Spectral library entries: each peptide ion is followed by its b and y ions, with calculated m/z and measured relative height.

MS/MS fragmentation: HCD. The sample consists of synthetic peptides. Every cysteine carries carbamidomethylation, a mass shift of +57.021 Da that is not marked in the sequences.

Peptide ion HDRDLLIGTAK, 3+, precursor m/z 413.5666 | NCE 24
147.11	66	y1
205.10	3	b3²⁺
218.15	21	y2
245.16	6	y5²⁺
253.09	6	b2
262.61	57	b4²⁺
319.16	31	b5²⁺
319.20	5	y3
375.70	100	b6²⁺
376.22	53	y4
432.24	56	b7²⁺
460.75	52	b8²⁺
489.30	55	y5
493.80	12	y9²⁺
511.27	73	b9²⁺
524.22	3	b4
546.79	31	b10²⁺
551.32	86	y10²⁺
602.39	13	y6
637.31	26	b5
715.47	12	y7
750.39	58	b6
830.50	3	y8
863.47	13	b7
920.49	16	b8
1021.54	3	b9

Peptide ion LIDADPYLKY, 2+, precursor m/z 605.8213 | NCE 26
182.08	3	y1
227.18	33	b2
310.18	14	y2
342.20	12	b3
413.24	3	b4
423.26	4	y3
528.27	8	b5
549.28	4	y9²⁺
683.38	33	y5
788.38	5	b7
798.40	8	y6
869.44	11	y7
901.47	7	b8
984.47	100	y8
1097.55	9	y9

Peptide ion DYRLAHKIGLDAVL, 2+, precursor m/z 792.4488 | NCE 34
132.10	5	y1
231.17	10	y2
279.10	4	b2
435.20	16	b3
442.74	38	b7²⁺
499.28	20	b8²⁺
527.79	30	b9²⁺
548.28	12	b4
584.34	57	b10²⁺
619.32	33	b5
641.85	60	b11²⁺
677.37	99	b12²⁺
726.90	63	b13²⁺
734.94	24	y13²⁺
756.38	100	b6
828.52	6	y8
884.47	52	b7
965.58	5	y9
997.56	20	b8
1054.58	12	b9
1167.66	7	b10
1282.69	12	b11
1353.73	4	b12

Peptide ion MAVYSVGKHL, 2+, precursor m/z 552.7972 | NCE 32
132.10	2	y1
203.08	100	b2
269.16	46	y2
302.15	34	b3
320.69	1	y6²⁺
397.26	5	y3
402.22	12	y7²⁺
451.76	11	y8²⁺
454.28	21	y4
487.28	9	y9²⁺
553.35	14	y5
640.38	51	y6
803.44	65	y7
902.51	24	y8
973.55	13	y9